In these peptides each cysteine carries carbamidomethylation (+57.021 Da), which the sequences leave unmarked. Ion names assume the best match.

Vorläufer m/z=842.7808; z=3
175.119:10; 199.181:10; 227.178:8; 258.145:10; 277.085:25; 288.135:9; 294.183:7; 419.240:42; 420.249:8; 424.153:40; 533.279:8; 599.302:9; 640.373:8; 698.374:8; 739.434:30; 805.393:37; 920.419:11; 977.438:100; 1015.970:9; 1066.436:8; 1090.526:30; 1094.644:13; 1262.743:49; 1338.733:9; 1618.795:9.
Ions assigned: 175.119 is y1, 419.240 is y3, 533.279 is y4, 805.393 is y7, 920.419 is y8, 977.438 is y9, 1090.526 is y10, 227.178 is b2, 640.373 is b6, 739.434 is b7, 199.181 is a2, 599.302 is int PITTGE
Peptide matches: {"ILVGQEVPITTGEVLGDSNANPFR": 0.90}
Molecular formula: C111H180N30O37
Calculated mass: 2525.3126 Da
Intensity explained: 60%
Backbone bonds with an ion: 10 of 23
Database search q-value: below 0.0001
Protein: Type II secretion pathway protein D (pulD, A0A0H3C3Y1)
Location: 491-514
Protein's organism: Caulobacter vibrioides
Neutral mass: 2525.321 Da

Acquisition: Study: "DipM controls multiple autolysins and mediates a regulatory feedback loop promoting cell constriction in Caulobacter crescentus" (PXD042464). Organism: Caulobacter vibrioides. Conditions of this sample: strain: NA1000 derivative; material: cells; extract: anti-FLAG co-immunoprecipitation after formaldehyde crosslinking. enzyme=trypsin. Fragmentation was carried out by HCD, with Q Exactive Plus as the instrument.